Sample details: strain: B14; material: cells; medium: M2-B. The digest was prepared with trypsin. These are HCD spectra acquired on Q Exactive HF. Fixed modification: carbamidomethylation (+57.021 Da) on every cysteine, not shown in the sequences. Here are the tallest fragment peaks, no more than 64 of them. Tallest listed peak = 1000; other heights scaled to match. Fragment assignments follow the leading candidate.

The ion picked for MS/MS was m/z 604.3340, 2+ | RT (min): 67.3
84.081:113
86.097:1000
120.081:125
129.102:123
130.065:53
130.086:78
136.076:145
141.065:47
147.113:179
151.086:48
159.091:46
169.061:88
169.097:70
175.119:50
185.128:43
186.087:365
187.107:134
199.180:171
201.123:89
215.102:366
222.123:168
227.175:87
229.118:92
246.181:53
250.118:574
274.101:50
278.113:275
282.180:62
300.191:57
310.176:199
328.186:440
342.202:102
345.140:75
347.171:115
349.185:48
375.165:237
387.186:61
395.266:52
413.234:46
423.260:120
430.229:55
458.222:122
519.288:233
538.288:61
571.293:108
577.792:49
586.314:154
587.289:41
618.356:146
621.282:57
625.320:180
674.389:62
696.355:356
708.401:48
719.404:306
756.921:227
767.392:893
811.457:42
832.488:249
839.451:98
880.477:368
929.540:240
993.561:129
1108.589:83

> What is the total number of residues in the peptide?
11 residues.

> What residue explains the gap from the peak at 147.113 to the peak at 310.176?
They sit 163.063 apart, and that matches tyrosine (Y) (residue mass 163.063).

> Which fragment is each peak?
84.081  imm(K-17)
86.097  imm(L/I)
129.102  y1-18
130.086  y1-17
136.076  imm(Y)
147.113  y1
185.128  int(LA)
187.107  a2
199.180  int(LL-28)
201.123  int(DL-28)
215.102  b2
227.175  int(LL)
229.118  int(DL)
274.101  int(ASD)
300.191  a3
310.176  y2
328.186  b3
342.202  int(DLL)
345.140  int(AASD)
387.186  int(ASDL)
423.260  y3
538.288  y4
625.320  y5
696.355  y6
767.392  y7
880.477  y8
993.561  y9
1108.589  y10

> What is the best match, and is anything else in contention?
{"VDLLAASDLYK": "confident"}